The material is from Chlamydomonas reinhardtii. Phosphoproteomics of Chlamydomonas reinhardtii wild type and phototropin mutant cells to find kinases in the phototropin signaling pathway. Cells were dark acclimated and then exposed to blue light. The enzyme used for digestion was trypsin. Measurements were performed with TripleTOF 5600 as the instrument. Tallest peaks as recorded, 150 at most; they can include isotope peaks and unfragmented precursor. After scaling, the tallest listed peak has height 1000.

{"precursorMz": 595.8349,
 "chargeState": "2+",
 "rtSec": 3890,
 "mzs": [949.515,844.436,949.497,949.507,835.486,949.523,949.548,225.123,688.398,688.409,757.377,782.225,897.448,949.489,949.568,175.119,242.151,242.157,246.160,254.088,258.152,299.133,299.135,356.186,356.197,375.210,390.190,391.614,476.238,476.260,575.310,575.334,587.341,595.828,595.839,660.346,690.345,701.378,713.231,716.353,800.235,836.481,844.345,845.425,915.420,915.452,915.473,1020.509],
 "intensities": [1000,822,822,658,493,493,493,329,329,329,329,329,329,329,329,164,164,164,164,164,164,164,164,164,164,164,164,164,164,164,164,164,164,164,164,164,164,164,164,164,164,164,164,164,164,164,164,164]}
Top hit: IQNFLVTEAR (confidence 99%)
Modifications: none | Chemical formula: C53H87N15O16 | Calculated monoisotopic mass: 1189.6455 Da | Error: +8.2 ppm | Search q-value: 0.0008 | Source protein: Protoporphyrinogen oxidase (Ppx1, Q9T0P9) | Stretches of unproven order: I1-Q2, T7-E8
Explained peaks: {"175.119": "y1", "225.123": "b2-17", "242.151": "b2", "246.160": "y2", "356.197": "b3", "476.238": "y4", "575.310": "y5", "595.828": "precursor^2", "688.398": "y6", "949.507": "y8"}